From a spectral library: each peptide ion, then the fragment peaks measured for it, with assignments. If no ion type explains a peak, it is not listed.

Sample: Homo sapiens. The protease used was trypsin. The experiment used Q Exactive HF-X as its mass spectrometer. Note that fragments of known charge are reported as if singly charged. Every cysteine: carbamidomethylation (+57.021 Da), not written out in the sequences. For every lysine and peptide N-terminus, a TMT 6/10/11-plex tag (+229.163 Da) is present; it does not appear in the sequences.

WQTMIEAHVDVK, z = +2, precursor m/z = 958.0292
110.0714 / 14 imm(H); 209.1038 / 3 AH internal; 230.1708 / 100 whole tag;
237.1351 / 2 HV internal; 338.1467 / 3 EAH internal; 352.1622 / 5 HVD internal;
376.2766 / 39 y1+; 388.2554 / 16 a1+; 416.2504 / 31 b1+;
423.1996 / 3 AHVD internal; 451.2307 / 3 IEAH internal; 475.3453 / 67 y2+;
516.3144 / 6 a2+; 544.3094 / 27 b2+; 590.3726 / 28 y3+;
617.3625 / 6 a3+; 627.3466 / 3 b3-H2O+; 645.3575 / 24 b3+;
689.4410 / 17 y4+; 748.4036 / 7 a4+; 758.3872 / 4 b4-H2O+;
776.3984 / 31 b4+; 826.5007 / 19 y5+; 861.4880 / 4 a5+;
889.4826 / 21 b5+; 897.5380 / 14 y6+; 990.5311 / 3 a6+;
1018.5259 / 31 b6+; 1026.5811 / 11 y7+; 1089.5630 / 27 b7+;
1139.6653 / 7 y8+; 1198.6265 / 8 a8+; 1226.6218 / 17 b8+;
1270.7052 / 6 y9+; 1325.6895 / 6 b9+; 1371.7531 / 6 y10+;
1440.7172 / 25 b10+; 1482.7874 / 3 y11-NH3+; 1499.8110 / 3 y11+;
1539.7853 / 4 b11+; 1915.0559 / 61 precursor+
Confidence: 99%

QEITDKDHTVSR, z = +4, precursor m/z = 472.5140
102.0552 / 14 imm(E); 110.0715 / 49 imm(H); 175.1194 / 16 y1+;
230.1709 / 100 whole tag; 245.1253 / 4 y2-NH3+; 358.2297 / 20 b1+;
361.2205 / 10 y3+; 462.2680 / 19 y4+; 487.2731 / 29 b2+;
581.3171 / 9 y5-H2O+; 599.3275 / 5 y5+; 644.8571 / 6 b7++
Confidence: 99%

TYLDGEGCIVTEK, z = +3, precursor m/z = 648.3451
102.0552 / 17 imm(E); 133.0434 / 22 imm(C(cam)); 136.0761 / 8 imm(Y);
159.0769 / 3 GE-CO internal; 169.0614 / 3 GE-H2O internal; 173.1290 / 4 VT-CO internal;
183.1134 / 3 VT-H2O internal; 187.0720 / 14 GE internal; 201.1240 / 4 VT internal;
218.0602 / 5 GC internal; 230.1711 / 62 whole tag; 284.0887 / 4 DGE-H2O internal;
302.0992 / 4 DGE internal; 303.2239 / 2 a1+; 331.2189 / 12 b1+;
376.2770 / 59 y1+; 466.2877 / 4 a2+; 487.3094 / 6 y2-H2O+;
494.2827 / 28 b2+; 505.3199 / 35 y2+; 579.3727 / 3 a3+;
588.3577 / 3 y3-H2O+; 606.3672 / 100 y3+; 687.4260 / 4 y4-H2O+;
705.4371 / 38 y4+; 722.3948 / 54 b4+; 779.4168 / 36 b5+;
818.5211 / 6 y5+; 880.4646 / 9 a6+; 890.4492 / 3 b6-H2O+;
908.4598 / 22 b6+; 947.4721 / 5 b7-H2O+; 965.4814 / 23 b7+;
1097.5179 / 19 a8+; 1125.5129 / 19 b8+
Confidence: 99%

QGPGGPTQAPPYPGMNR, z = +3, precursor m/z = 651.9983
101.0711 / 10 imm(Q); 136.0759 / 18 imm(Y); 175.1193 / 18 y1+;
230.1707 / 88 whole tag; 272.1358 / 6 y2-NH3+; 358.1766 / 8 PPY internal;
358.2293 / 24 b1+; 400.1654 / 6 PGMN internal; 415.2509 / 30 b2+;
512.3041 / 7 b3+; 557.2512 / 17 y5-NH3+; 569.3256 / 46 b4+;
574.2777 / 56 y5+; 598.3521 / 12 a5+; 626.3472 / 100 b5+;
737.3414 / 11 y6+; 796.4521 / 9 a7+; 806.4374 / 13 b7-H2O+;
824.4474 / 13 b7+; 834.3947 / 38 y7+; 914.4208 / 9 y8-NH3+;
931.4470 / 57 y8+; 952.5067 / 10 b8+; 1002.4849 / 5 y9+
Confidence: 99%

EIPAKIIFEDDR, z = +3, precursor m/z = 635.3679
112.0871 / 6 imm(R-NH3); 120.0811 / 5 imm(F); 158.0929 / 9 y1-NH3+;
175.1194 / 71 y1+; 230.1709 / 43 whole tag; 273.1201 / 9 y2-NH3+;
290.1467 / 100 y2+; 331.2187 / 20 a1+; 359.2137 / 64 b1+;
388.1466 / 2 y3-NH3+; 405.1737 / 8 y3+; 444.3030 / 16 a2+;
472.2980 / 31 b2+; 526.3565 / 8 PAK internal; 639.4404 / 8 IPAK internal;
640.3891 / 3 b4+; 681.2850 / 6 y5+; 752.5254 / 6 PAKII internal;
794.3696 / 6 y6+; 907.4540 / 4 y7+; 969.6506 / 6 a5+;
997.6469 / 37 b5+; 1082.7365 / 11 a6+; 1110.7313 / 29 b6+;
1195.8192 / 6 a7+; 1223.8167 / 16 b7+; 1342.8864 / 2 a8+;
1370.8844 / 5 b8+; 1432.8035 / 32 y10+; 1499.9292 / 6 b9+;
1545.8890 / 8 y11+; 1614.9554 / 19 b10+; 1729.9832 / 6 b11+;
1904.0955 / 54 precursor+
Confidence: 99%